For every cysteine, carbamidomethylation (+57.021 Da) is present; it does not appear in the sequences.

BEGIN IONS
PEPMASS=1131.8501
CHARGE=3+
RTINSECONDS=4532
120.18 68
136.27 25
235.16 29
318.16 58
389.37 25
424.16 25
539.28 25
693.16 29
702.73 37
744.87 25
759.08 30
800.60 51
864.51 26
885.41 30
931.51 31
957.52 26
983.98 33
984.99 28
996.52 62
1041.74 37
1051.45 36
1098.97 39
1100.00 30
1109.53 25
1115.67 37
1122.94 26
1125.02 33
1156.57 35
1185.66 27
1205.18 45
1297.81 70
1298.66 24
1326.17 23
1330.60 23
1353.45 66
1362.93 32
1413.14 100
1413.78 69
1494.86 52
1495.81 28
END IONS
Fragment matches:
120.18  Imm-F
136.27  Imm-Y
318.16  b3-H2O+
389.37  y7++ or b4-H2O+
957.52  a9+
996.52  y27+++
1041.74  y19++
1098.97  y20++
1109.53  b21-H2O++
1205.18  y22++
1297.81  y24++
1413.14  y26++
Match: FTSAYTEGQVIDVCVAHGEGNYFADSETIGR
Confidence in the match: uncertain, 60%

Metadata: Sample from Methylorubrum extorquens PA1. Experimental condition: strain: PA1; material: bacterial cells; setting: in planta (Arabidopsis thaliana phyllosphere). Proteins were cut into peptides with trypsin. Note that the data were acquired on Orbitrap Fusion with HCD fragmentation. The fragment scans are low resolution (about ±0.5 m/z).